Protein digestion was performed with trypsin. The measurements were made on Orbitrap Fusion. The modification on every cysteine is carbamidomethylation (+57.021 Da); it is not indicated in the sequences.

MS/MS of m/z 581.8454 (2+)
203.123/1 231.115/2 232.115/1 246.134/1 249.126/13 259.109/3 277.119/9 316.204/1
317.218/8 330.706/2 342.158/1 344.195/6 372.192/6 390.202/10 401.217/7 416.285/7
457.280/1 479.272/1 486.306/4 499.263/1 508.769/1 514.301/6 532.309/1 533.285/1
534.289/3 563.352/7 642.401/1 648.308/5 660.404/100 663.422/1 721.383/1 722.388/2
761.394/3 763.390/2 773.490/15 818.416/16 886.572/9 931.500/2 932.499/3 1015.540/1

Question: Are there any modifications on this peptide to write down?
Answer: No modification to report.

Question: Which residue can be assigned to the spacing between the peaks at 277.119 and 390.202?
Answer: The step is 113.083; leucine or isoleucine (L/I) has residue mass 113.084 and matches it.

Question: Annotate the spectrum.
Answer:
317.218	y3
416.285	y4
563.352	y5
660.404	y6
330.706	y6^2+
773.490	y7
886.572	y8
277.119	b2
390.202	b3
259.109	b2-H2O
372.192	b3-H2O
344.195	internal PFV
401.217	internal PFVG
457.280	internal IPFV
514.301	internal PFVGL

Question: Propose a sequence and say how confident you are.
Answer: EFLIPFVGLK (almost certain)

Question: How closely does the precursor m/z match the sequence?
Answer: Using the theoretical m/z of 581.8472, one obtains an error of -3.0 ppm.

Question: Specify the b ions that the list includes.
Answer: b2 and b3.

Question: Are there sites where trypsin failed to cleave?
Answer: There are none.